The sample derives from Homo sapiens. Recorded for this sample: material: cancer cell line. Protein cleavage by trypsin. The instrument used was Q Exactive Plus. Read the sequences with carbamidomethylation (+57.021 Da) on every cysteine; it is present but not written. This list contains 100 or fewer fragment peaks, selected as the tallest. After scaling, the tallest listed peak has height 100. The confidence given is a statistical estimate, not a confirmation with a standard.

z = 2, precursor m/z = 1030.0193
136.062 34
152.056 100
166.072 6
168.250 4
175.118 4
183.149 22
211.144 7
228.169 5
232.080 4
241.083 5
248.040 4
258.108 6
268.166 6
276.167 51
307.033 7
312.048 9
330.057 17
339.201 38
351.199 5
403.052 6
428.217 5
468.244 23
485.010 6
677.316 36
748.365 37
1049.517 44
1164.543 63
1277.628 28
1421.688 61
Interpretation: VAPLQEGSIDSTLAGTQDTR - 90%
Molecular formula: C85H143N25O34
Theoretical neutral mass: 2058.0229 Da
Precursor error: +0.5 ppm
Backbone bonds with an ion: 9 of 19
Observed mass: 2058.024 Da
Ion assignments: 175.118 -> y1, 183.149 -> int PL-CO, 211.144 -> int PL, 258.108 -> int QE, 268.166 -> b3, 276.167 -> y2, 339.201 -> int PLQ, 468.244 -> int PLQE, 677.316 -> y6, 748.365 -> y7, 1049.517 -> y10, 1164.543 -> y11, 1277.628 -> y12, 1421.688 -> y14